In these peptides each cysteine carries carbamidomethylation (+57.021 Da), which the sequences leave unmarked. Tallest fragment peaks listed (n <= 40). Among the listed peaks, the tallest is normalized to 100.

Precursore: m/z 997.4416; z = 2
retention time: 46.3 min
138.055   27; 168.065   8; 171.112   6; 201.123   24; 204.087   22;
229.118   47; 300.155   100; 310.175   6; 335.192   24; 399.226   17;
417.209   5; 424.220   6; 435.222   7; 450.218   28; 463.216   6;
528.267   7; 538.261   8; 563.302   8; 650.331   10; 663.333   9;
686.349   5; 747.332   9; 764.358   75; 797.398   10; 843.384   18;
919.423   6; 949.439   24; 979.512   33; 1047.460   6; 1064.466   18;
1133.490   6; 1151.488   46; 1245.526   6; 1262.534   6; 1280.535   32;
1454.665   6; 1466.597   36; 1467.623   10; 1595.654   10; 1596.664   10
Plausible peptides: {"DIAVEWESN(deam)GQPENNYK": "confident"}
Monoisotopic mass: 1992.8701 Da | Explained intensity: 68% | Precursor neutral mass: 1992.869 Da | Order not shown by the fragments: D1-I2, G10-Q11, P12-E13, Y16-K17
Fragment assignments: int AV (171.11), a2 (201.12), b2 (229.12), b3 (300.16), y2 (310.18), b4 (399.23), y3 (424.22), b5 (528.27), y4 (538.26), y6-NH3 (747.33), y6 (764.36), b7 (843.38), y8 (949.44), y9 (1064.47), y10-H2O (1133.49), y10 (1151.49), y11-H2O (1262.53), y11 (1280.54), y12 (1466.60), y13 (1595.65), y13 isotope (1596.66)

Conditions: The sample analysed here came from Homo sapiens. Fragmented using HCD.